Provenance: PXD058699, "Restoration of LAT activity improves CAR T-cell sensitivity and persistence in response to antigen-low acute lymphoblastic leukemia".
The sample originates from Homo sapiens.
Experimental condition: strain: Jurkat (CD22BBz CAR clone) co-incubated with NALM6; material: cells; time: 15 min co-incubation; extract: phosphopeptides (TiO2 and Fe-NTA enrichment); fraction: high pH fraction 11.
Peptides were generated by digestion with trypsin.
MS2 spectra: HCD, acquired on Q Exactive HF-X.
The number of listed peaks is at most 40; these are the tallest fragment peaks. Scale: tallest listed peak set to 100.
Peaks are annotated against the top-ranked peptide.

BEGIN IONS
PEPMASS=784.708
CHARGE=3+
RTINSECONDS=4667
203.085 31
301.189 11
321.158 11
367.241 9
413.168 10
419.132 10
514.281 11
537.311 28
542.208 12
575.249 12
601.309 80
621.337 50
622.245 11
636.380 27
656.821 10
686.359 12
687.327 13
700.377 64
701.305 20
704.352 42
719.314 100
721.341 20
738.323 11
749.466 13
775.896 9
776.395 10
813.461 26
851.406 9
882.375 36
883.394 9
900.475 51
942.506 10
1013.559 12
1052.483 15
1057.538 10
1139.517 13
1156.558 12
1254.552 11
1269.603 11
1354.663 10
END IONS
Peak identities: {"y5": 601.309, "y6": 700.377, "b9": 900.475, "b7": 704.352, "y5-CH4SO": 537.311, "y6-CH4SO": 636.380, "y7": 813.461, "b14-H3PO4²⁺": 721.341, "b7-NH3": 687.327, "y7-CH4SO": 749.466, "b10": 1013.559, "y4": 514.281, "y12-H3PO4": 1354.663, "y8": 942.506, "y9": 1057.538, "b13-H3PO4²⁺": 656.821, "y14-H3PO4²⁺ isotope": 776.395, "y3": 367.241, "y14-H3PO4²⁺": 775.896, "y15-H2O²⁺": 851.406}
Proposed peptide: K(+4)EAGENAPVLS(ph)DDELVSM(ox)SVR(+6)
Match confidence: firm
Intensity explained: 53%
Cleavages seen: 10 of 20
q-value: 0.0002
Organism: Homo sapiens
Precursor neutral mass: 2351.102 Da
Order taken from the database: K1-A7, P8-V9, S11-D12, S19-R21